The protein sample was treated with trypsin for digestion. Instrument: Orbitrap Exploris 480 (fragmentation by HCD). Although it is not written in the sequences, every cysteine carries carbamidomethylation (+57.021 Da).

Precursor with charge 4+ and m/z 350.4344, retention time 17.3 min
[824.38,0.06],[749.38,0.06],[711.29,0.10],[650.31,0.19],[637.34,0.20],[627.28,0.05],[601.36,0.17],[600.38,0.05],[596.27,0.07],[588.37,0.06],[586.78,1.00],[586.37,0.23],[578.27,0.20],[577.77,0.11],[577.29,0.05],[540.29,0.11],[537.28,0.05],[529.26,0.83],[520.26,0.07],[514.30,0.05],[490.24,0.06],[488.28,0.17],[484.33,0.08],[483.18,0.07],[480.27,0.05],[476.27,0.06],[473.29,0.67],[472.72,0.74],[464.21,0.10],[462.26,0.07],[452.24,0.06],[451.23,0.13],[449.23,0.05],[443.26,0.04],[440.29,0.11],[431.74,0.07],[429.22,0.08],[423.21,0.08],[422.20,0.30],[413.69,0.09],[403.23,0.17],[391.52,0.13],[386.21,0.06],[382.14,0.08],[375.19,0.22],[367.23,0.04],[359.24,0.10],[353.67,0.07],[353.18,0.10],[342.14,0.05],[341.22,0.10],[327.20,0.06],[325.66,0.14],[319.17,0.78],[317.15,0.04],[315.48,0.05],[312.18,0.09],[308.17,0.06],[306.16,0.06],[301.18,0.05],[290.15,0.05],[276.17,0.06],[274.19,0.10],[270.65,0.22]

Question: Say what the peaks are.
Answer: y7+++ 315.48; y8+++ 353.18; y5++ 353.67; internal HED 382.14; y9+++ 391.52; y6-NH3++ 413.69; y6++ 422.20; y10+++ 429.22; y3 462.26; y7-NH3++ 464.21; y7++ 472.72; internal THED 483.18; y8-H2O++ 520.26; y8++ 529.26; y4 577.29; y9-H2O++ 577.77; y9-NH3++ 578.27; y9++ 586.78

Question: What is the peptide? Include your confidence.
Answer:
1) ILDLTHEDMRR, 99%